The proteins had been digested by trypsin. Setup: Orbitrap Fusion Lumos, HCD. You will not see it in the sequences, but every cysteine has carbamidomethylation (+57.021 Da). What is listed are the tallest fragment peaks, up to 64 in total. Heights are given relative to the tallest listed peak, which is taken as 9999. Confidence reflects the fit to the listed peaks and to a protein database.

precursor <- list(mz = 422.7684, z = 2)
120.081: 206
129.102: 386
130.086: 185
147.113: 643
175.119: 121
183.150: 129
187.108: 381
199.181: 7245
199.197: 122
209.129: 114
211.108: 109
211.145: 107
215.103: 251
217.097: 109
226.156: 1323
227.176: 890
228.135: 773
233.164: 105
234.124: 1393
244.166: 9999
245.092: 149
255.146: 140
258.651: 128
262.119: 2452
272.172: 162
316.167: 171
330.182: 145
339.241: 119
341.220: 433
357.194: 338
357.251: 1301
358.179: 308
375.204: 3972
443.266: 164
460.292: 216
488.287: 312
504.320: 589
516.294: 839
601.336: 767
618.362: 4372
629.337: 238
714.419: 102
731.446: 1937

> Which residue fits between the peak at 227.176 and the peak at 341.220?
The separation is 114.044, consistent with asparagine (N) at residue mass 114.043.

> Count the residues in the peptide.
It has 7 residues.

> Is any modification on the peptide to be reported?
None to report.

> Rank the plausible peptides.
LINFLPK 99%

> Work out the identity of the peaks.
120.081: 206 immonium F
129.102: 386 y1-H2O+
130.086: 185 y1-NH3+
147.113: 643 y1+
175.119: 121 n/a
183.150: 129 LP-CO internal
187.108: 381 n/a
199.181: 7245 a2+
199.197: 122 n/a
209.129: 114 n/a
211.108: 109 n/a
211.145: 107 LP internal
215.103: 251 n/a
217.097: 109 n/a
226.156: 1323 y2-H2O+
227.176: 890 b2+
228.135: 773 IN internal
233.164: 105 n/a
234.124: 1393 NF-CO internal
244.166: 9999 y2+
245.092: 149 n/a
255.146: 140 n/a
258.651: 128 n/a
262.119: 2452 NF internal
272.172: 162 n/a
316.167: 171 n/a
330.182: 145 n/a
339.241: 119 y3-H2O+
341.220: 433 b3+
357.194: 338 n/a
357.251: 1301 y3+
358.179: 308 n/a
375.204: 3972 INF internal
443.266: 164 n/a
460.292: 216 a4+
488.287: 312 b4+
504.320: 589 y4+
516.294: 839 n/a
601.336: 767 y5-NH3+
618.362: 4372 y5+
629.337: 238 n/a
714.419: 102 y6-NH3+
731.446: 1937 y6+

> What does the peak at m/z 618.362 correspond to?
That peak, m/z 618.362, is y5+: the last 5 residues (NFLPK), charge 1+.

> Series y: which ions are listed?
y1, y2, y3, y4, y5 and y6.